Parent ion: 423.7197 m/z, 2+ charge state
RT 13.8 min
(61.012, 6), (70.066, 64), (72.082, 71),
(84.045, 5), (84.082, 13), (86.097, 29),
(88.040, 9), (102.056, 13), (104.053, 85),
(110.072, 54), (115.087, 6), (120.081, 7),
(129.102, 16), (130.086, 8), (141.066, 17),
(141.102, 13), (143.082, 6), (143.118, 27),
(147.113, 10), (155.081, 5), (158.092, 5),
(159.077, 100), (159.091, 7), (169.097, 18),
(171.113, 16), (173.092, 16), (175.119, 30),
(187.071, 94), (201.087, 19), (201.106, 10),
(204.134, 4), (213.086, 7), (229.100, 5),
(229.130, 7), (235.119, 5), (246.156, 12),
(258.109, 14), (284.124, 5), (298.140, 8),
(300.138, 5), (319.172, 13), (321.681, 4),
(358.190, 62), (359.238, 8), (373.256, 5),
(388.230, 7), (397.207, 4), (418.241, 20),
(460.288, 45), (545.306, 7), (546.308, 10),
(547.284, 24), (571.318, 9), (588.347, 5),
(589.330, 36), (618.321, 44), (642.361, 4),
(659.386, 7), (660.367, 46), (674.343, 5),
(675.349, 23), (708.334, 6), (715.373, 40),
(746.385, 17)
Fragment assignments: immonium E-H2O (84.045) | immonium L/I (86.097) | a_1 (88.040) | immonium E (102.056) | y_1-NH3 (158.092) | a_2 (159.077) | y_1 (175.119) | b_2 (187.071) | y_2-NH3 (229.130) | y_2 (246.156) | b_3 (258.109) | y_6-H2O(2+) (321.681) | y_3 (359.238) | y_4 (460.288) | y_5-H2O (571.318) | y_5 (589.330) | y_6-H2O (642.361) | y_6 (660.367)
Candidate: DAAETIAR, leaning, 80%; DAAETLAR, doubtful, 15%
Neutral mass: 845.425 Da
Probable co-eluting peptide: MPAEVGSR (2+, m/z 423.71): b_2 (229.100) | b_3 (300.138) | y_3 (319.172) | y_4 (418.241) | y_5 (547.284) | y_6 (618.321) | y_7 (715.373)

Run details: Taxonomy: Myxococcus xanthus DK 1622. Sample details: strain: DK1622 derivative. Digestion of the proteins employed trypsin. What were the spectra measured on? Q Exactive.